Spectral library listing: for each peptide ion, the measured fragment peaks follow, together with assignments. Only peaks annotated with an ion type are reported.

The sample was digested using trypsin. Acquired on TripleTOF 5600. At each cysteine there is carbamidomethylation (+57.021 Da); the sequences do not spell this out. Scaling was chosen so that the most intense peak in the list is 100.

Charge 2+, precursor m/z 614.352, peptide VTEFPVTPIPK
147.115=6 "y1"
173.128=13 "a2"
183.111=15 "b2-H2O"
201.124=13 "b2"
244.166=36 "y2"
312.156=25 "b3-H2O"
330.170=30 "b3"
376.246=19 "y7²⁺"
449.244=17 "a4"
449.779=8 "y8²⁺"
454.298=25 "y4"
477.228=17 "b4"
508.313=11 "internal-PVTPI"
514.298=8 "y9²⁺"
555.356=8 "y5"
654.418=8 "y6"
733.455=4 "y7-H2O"
751.471=100 "y7"
774.396=4 "b7"
898.537=25 "y8"
984.544=6 "b9"
1128.648=8 "y10"
Posterior probability: 99%

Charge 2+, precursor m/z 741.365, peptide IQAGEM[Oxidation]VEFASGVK
120.082=3 "imm(F)"
147.112=3 "y1"
242.149=14 "b2"
313.185=4 "b3"
390.237=5 "y4"
461.272=3 "y5"
608.340=7 "y6"
737.379=9 "y7"
836.456=8 "y8"
983.485=8 "y9"
1028.496=3 "b10-CH4SO"
1112.526=3 "y10"
1169.546=9 "y11"
1176.586=9 "y12-CH4SO"
1240.586=32 "y12"
1481.734=100 "precursor"
Posterior probability: 90%

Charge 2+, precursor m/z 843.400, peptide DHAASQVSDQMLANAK
253.094=8 "b2"
395.160=4 "b4"
464.189=2 "b5-H2O"
770.342=4 "b15²⁺"
834.388=6 "precursor-H2O²⁺"
834.901=5 "precursor-NH3²⁺"
911.383=3 "b9"
977.475=6 "y9"
1076.550=2 "y10"
1204.598=2 "y11"
1291.642=6 "y12"
1362.659=4 "y13"
1468.657=2 "b14"
1685.794=100 "precursor"
Posterior probability: 99%

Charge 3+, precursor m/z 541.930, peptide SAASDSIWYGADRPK
112.089=8 "imm(R-NH3)"
131.082=82 "a2"
136.075=25 "imm(Y)"
203.066=12 "internal-SD"
212.104=11 "b3-H2O"
230.116=10 "b3"
244.164=12 "y2"
290.098=19 "internal-SDS"
343.177=10 "internal-ADR"
400.271=30 "y3"
586.336=19 "y5"
643.351=98 "y6"
789.399=8 "y7-NH3"
806.414=72 "y7"
974.470=4 "y8-H2O"
975.494=9 "y8-NH3"
992.492=100 "y8"
1105.591=12 "y9"
1192.622=6 "y10"
1394.680=15 "y12"
1465.708=87 "y13"
Posterior probability: 99%

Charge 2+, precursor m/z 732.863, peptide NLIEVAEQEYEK
129.103=4 "y1-H2O"
200.140=40 "a2"
215.139=9 "internal-IE-CO"
228.132=39 "b2"
243.136=9 "internal-IE"
258.143=5 "y2-H2O"
276.158=5 "y2"
323.211=4 "b3-H2O"
324.192=7 "b3-NH3"
341.219=40 "b3"
439.220=16 "y3"
470.258=17 "b4"
550.244=5 "y4-H2O"
568.258=10 "y4"
569.337=13 "b5"
619.311=3 "y10²⁺"
640.370=5 "b6"
696.316=13 "y5"
724.364=5 "precursor-NH3²⁺"
769.409=5 "b7"
807.354=4 "y6-H2O"
825.366=23 "y6"
896.398=63 "y7"
897.461=3 "b8"
978.453=4 "y8-NH3"
995.466=41 "y8"
1026.504=7 "b9"
1106.506=10 "y9-H2O"
1124.512=100 "y9"
1189.566=4 "b10"
1219.582=4 "y10-H2O"
1237.598=58 "y10"
Posterior probability: 99%